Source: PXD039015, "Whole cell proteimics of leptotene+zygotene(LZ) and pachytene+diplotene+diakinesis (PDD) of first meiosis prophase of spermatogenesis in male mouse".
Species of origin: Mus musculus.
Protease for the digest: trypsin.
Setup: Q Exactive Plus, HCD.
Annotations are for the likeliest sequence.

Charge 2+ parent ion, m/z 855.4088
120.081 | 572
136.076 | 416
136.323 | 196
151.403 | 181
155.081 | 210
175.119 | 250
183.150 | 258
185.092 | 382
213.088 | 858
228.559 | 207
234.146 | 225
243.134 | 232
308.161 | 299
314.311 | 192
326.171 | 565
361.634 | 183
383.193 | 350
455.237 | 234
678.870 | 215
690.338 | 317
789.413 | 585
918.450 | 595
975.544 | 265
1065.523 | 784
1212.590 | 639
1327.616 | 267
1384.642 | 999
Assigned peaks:
m/z 175.119: y1 +R
m/z 690.338: y6
m/z 789.413: y7 +V
m/z 918.450: y8 +E
m/z 1065.523: y9 +F
m/z 1212.590: y10 +F
m/z 1327.616: y11 +D
m/z 1384.642: y12 +G
m/z 213.088: b2 +DP
m/z 326.171: b3 +L
m/z 383.193: b4 +G
m/z 308.161: b3-H2O
m/z 185.092: a2
m/z 243.134: internal-EL
m/z 120.081: Imm-F
First choice: DPLGDFFEVESELGR
Estimated probability: 99%
Not ruled out: none
Molecular formula: C76H112N18O27 | Theoretical neutral mass: 1708.7944 Da | Mass error: +5.0 ppm | Share of listed intensity explained: 73% | Species: Mus musculus | Observed mass: 1708.803 Da | Residues whose order the peaks leave open: D1-P2, E10-G14